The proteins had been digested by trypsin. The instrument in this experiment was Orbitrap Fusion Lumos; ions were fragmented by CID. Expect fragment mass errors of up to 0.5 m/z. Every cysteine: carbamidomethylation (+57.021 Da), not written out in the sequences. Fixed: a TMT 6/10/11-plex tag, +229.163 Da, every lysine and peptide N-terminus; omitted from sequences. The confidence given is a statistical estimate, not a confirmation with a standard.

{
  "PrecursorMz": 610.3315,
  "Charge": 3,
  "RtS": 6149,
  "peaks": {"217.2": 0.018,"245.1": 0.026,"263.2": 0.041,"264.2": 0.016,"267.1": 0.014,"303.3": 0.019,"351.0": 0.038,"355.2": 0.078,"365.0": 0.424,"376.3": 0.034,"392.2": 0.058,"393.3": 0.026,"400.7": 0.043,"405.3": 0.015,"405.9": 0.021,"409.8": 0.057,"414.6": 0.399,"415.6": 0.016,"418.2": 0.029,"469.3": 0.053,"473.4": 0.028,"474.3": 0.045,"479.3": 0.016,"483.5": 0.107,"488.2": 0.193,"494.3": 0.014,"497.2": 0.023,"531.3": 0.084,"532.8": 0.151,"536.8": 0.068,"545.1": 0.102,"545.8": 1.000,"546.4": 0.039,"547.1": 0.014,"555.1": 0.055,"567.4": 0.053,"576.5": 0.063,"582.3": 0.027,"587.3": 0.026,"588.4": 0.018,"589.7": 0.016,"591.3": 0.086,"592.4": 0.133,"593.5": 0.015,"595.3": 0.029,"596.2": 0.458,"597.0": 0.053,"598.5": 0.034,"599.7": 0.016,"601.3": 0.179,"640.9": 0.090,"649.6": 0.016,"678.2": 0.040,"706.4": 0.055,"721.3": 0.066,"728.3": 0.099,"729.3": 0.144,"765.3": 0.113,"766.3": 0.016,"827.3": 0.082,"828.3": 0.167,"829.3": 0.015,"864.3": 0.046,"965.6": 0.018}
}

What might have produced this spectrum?
TYINPFVSFIDQR (almost certain)

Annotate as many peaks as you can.
y3 +DQR	418.2
y4 +I	531.3
y5 +F	678.2
y6 +S	765.3
y7 +V	864.3
b4	721.3
b6^2 +PF	483.5
b7^2 +V	532.8
b8^2 +S	576.5
b10^2 +FI	706.4
b12^2 +DQ	828.3
y9-H2O^2	545.8
b9-H2O^2	640.9
y6 iso1	766.3

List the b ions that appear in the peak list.
b4, b6, b7, b8, b10 and b12.

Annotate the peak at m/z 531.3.
The signal at m/z 531.3 corresponds to y4, namely the last 4 residues (IDQR), charge 1+.

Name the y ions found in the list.
y3, y4, y5, y6 and y7.

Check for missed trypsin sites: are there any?
No missed sites.